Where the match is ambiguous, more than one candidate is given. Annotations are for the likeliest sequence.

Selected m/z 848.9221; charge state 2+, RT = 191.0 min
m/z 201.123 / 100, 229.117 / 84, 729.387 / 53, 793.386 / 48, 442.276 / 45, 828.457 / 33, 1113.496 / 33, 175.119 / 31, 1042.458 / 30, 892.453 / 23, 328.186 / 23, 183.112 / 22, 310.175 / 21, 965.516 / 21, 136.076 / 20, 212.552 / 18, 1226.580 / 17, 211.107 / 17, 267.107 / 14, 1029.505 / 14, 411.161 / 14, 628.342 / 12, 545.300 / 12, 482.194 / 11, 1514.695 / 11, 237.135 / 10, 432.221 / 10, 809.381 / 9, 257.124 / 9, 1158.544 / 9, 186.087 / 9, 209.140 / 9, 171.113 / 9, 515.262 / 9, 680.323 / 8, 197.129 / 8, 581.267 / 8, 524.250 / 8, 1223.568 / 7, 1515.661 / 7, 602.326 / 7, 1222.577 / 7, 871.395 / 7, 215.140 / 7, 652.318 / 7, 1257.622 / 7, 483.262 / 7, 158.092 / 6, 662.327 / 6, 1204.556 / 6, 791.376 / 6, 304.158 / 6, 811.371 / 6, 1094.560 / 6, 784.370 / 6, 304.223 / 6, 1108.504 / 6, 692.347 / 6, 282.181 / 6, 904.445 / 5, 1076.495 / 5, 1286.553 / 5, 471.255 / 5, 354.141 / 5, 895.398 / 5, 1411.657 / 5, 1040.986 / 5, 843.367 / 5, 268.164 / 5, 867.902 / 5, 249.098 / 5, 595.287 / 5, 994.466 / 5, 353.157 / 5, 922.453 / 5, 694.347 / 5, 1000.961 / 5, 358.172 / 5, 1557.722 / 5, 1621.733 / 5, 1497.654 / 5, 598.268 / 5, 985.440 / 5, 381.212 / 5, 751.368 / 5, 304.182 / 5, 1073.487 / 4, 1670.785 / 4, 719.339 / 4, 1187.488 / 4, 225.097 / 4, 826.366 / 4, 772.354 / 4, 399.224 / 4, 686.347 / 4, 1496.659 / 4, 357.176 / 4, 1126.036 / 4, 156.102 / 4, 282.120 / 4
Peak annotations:
m/z 175.119: y1
m/z 598.268: y4
m/z 784.370: y6
m/z 871.395: y7
m/z 985.440: y8
m/z 1042.458: y9
m/z 1113.496: y10
m/z 1226.580: y11
m/z 1411.657: y13
m/z 215.140: b2
m/z 471.255: b5
m/z 158.092: y1-17
m/z 197.129: b2-18
m/z 268.164: b3-18
m/z 136.076: imm(Y)
Shortlist:
- LTAGQLAGNSSVEMYR (99%)
Molecular formula: C71H117N21O25S; Mass error: +2.7 ppm; Neutral mass: 1695.830 Da

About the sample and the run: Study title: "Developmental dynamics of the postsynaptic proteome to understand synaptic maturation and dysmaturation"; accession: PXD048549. The study covers Callithrix jacchus and Mus musculus. The study tracks how the protein composition of the postsynaptic density changes during brain development in mice (2 to 12 weeks) and common marmosets (0 to 24 months) using label-free proteomics of purified postsynaptic density fractions. This dataset holds a single marmoset brain run, so it supports no within-dataset comparison. Recorded for this sample: health: normal; time: adult; extract: postsynaptic density fraction. Digestion enzyme: trypsin. How were the spectra acquired? On Q Exactive HF-X, using HCD.